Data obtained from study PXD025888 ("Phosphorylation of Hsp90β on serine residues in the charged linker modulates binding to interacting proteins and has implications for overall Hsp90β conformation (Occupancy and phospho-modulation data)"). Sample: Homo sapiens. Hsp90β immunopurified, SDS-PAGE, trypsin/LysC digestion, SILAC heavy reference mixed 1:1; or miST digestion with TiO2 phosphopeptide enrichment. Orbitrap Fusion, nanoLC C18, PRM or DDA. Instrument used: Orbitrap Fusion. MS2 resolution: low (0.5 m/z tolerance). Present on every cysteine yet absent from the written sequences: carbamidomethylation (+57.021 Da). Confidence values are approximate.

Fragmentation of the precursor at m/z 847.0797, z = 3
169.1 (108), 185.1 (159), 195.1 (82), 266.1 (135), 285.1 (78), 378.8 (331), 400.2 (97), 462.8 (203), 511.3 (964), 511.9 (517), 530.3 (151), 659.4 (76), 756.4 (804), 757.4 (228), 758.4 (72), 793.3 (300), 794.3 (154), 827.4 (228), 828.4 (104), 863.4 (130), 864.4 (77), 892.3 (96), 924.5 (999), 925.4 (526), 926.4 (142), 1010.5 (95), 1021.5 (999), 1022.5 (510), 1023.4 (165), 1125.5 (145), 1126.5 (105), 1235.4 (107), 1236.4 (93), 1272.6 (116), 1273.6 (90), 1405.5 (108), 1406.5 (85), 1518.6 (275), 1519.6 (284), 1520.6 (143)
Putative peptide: LGIDDLVHFDFMDPPAPETLMR[Label:13C(6)15N(4)] [0.99]
Mods: a heavy SILAC label on R22; Elemental formula: C108[13C]6H173N23[15N]4O34S2; Calculated monoisotopic mass: 2538.2162 Da; Mass error: +0.4 ppm; Matched intensity: 78%; Backbone bonds with an ion: 11 of 21; From protein: ATP-dependent RNA helicase DHX15 (DHX15, O43143); Residues: 517-538; Organism: Homo sapiens
Peak annotations:
- 185.1: y1+
- 530.3: y4+
- 659.4: y5+
- 756.4: y6+
- 378.8: y6++
- 827.4: y7+
- 924.5: y8+
- 462.8: y8++
- 1021.5: y9+
- 511.3: y9++
- 863.4: b8+
- 1010.5: b9+
- 1125.5: b10+
- 1272.6: b11+
- 1518.6: b13+
- 892.3: b16++
- 266.1: b3-H2O+
- 757.4: y6+ 13C
- 828.4: y7+ 13C
- 864.4: b8+ 13C
- 925.4: y8+ 13C
- 1022.5: y9+ 13C
- 1126.5: b10+ 13C
- 1273.6: b11+ 13C
- 1519.6: b13+ 13C